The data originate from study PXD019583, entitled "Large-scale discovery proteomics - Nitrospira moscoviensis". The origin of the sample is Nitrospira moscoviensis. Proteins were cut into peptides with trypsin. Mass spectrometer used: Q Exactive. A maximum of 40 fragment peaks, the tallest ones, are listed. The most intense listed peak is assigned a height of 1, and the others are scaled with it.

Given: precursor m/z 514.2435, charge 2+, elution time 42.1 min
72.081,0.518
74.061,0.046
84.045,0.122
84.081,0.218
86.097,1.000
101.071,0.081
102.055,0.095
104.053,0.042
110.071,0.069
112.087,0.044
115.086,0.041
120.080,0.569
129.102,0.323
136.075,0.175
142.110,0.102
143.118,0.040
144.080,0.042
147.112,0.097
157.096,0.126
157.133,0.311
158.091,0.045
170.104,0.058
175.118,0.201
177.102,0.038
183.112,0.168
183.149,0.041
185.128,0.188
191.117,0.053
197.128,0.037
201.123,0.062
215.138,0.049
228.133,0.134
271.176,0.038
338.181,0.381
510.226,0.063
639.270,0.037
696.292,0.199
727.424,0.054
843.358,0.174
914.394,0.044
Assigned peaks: y1 +R 175.118, y2 +Y 338.181, y4 +GD 510.226, y5 +E 639.270, y6 +G 696.292, y7 +F 843.358, y8 +A 914.394, b2 +LA 185.128, y1-NH3 158.091, a2 157.133, imm E-H2O 84.045, imm L/I 86.097, imm E 102.055, imm R-NH3 112.087, imm F 120.080, imm Y 136.075
What it could be: {"LAFGEGDYR": "very strong, 99%"}
Mods: none
Error: -4.5 ppm
Bond coverage: 7 of 8
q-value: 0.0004
Source protein: STAS/SEC14 domain-containing protein (NITMOv2_1897, A0A0K2GCJ1)
Precursor neutral mass: 1026.472 Da